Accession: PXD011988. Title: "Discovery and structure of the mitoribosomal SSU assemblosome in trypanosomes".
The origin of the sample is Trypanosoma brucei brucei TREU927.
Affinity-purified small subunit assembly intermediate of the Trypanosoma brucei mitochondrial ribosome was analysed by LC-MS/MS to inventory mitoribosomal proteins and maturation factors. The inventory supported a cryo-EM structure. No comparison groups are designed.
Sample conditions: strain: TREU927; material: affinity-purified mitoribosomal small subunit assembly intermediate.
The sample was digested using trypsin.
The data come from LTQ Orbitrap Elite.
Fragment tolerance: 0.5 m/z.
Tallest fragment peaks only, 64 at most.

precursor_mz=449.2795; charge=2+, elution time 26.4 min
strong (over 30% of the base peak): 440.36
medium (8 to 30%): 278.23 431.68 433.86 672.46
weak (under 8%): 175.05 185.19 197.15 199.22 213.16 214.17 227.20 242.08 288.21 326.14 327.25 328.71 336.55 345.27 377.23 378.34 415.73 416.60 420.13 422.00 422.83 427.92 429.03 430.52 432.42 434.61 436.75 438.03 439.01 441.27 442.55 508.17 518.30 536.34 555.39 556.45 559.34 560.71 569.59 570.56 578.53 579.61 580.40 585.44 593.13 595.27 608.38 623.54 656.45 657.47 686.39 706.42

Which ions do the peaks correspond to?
{"175.05": "y1", "345.27": "y3", "555.39": "y5", "278.23": "y5²⁺", "656.45": "y6", "328.71": "y6²⁺", "326.14": "b3-NH3", "536.34": "b5-NH3", "706.42": "b7-NH3", "556.45": "y5 13C", "657.47": "y6 13C"}

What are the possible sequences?
1) QLTPLGLR (prob. 99%)

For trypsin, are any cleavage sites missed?
Zero.

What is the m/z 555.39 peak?
m/z 555.39, ion y5, the last 5 residues (PLGLR), charge 1+.

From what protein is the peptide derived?
RNA editing associated helicase 2 (REH2, Q581T1), residues 1800 to 1807.